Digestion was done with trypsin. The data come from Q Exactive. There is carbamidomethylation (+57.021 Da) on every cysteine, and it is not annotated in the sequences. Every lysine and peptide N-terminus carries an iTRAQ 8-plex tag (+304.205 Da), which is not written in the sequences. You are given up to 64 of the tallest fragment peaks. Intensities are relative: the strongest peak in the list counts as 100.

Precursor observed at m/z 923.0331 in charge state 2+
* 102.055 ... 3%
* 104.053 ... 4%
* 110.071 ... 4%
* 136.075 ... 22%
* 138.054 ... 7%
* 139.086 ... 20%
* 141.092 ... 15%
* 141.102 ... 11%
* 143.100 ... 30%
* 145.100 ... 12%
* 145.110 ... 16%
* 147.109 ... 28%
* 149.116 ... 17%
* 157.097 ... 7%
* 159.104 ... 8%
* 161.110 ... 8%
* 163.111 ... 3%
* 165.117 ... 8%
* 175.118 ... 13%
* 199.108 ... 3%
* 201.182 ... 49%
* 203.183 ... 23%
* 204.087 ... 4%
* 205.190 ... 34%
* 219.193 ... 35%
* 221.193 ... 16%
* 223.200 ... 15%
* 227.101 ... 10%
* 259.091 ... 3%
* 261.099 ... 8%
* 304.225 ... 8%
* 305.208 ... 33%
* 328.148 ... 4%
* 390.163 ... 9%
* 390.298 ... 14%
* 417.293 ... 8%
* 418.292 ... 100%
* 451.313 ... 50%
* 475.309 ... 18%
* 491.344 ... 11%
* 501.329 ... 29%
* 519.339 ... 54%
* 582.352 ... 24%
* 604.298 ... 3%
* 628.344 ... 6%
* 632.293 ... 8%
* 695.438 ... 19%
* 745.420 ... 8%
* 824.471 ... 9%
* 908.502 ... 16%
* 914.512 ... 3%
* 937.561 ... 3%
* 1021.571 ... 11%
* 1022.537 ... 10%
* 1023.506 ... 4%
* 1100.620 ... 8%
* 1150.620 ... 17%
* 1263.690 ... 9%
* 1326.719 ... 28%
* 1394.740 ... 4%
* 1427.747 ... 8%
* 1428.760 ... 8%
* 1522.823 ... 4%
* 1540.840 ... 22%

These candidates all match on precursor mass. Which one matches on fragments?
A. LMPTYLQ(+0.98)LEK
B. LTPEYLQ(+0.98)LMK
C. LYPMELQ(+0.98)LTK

Answer: B
Matched b and y ions by option: 4 for A, 15 for B and 4 for C.

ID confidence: 99%
Assigned peaks: 102.055 = E immonium | 104.053 = M immonium | 136.075 = Y immonium | 227.101 = internal PE | 305.208 = intact tag | 328.148 = internal TPE | 390.163 = internal PEY | 390.298 = a1 | 418.292 = b1 | 451.313 = y1 | 491.344 = a2 | 501.329 = b2-H2O | 519.339 = b2 | 582.352 = y2 | 695.438 = y3 | 745.420 = b4 | 824.471 = y4 | 908.502 = b5 | 914.512 = parent-NH3^2+ | 937.561 = y5 | 1021.571 = b6 | 1100.620 = y6 | 1150.620 = b7 | 1263.690 = b8 | 1326.719 = y8 | 1394.740 = b9 | 1427.747 = y9 | 1428.760 = y9 isotope